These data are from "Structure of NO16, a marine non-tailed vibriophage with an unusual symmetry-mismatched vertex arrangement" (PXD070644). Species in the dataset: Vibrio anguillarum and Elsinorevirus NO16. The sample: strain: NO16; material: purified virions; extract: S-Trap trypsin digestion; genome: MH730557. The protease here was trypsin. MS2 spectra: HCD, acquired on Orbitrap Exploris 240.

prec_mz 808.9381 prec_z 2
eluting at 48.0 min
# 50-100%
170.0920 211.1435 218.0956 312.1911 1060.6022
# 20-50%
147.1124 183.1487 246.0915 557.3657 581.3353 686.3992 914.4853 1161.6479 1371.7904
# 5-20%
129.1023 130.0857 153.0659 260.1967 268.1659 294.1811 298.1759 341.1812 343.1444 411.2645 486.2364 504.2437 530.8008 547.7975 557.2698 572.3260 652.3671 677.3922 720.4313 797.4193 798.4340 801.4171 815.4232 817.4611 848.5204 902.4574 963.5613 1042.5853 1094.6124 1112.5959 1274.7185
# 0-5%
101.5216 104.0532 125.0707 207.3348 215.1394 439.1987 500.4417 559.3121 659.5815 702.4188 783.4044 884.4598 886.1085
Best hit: NMPLTPDKYPSLIK
Match confidence: 99%
Mods: none
Cleavages seen: 10 of 13
Source protein: Structural protein (EAY07_15815, A0AAW4AQF6)
Protein positions: 90-103
Species: Vibrio anguillarum
Observed mass: 1615.862 Da
Order not fixed by the main ion series: N1-M2, P10-L12
What each peak is:
| m/z | ion |
|---|---|
| 147.1124 | y1 |
| 260.1967 | y2 |
| 557.3657 | y5 |
| 720.4313 | y6 |
| 848.5204 | y7 |
| 963.5613 | y8 |
| 1060.6022 | y9 |
| 530.8008 | y9^2 |
| 1161.6479 | y10 |
| 581.3353 | y10^2 |
| 1274.7185 | y11 |
| 1371.7904 | y12 |
| 686.3992 | y12^2 |
| 246.0915 | b2 |
| 343.1444 | b3 |
| 557.2698 | b5 |
| 129.1023 | y1-H2O |
| 130.0857 | y1-NH3 |
| 702.4188 | y6-H2O |
| 1042.5853 | y9-H2O |
| 572.3260 | y10-H2O^2 |
| 677.3922 | y12-H2O^2 |
| 439.1987 | b4-NH3 |
| 218.0956 | a2 |
| 183.1487 | int. PL-CO |
| 211.1435 | int. PL |
| 215.1394 | int. LT |
| 294.1811 | int. PLT-H2O |
| 298.1759 | int. PSL |
| 312.1911 | int. PLT |
| 341.1812 | int. PDK |
| 504.2437 | int. PDKY |
| 652.3671 | int. PLTPDK |
| 104.0532 | M immonium |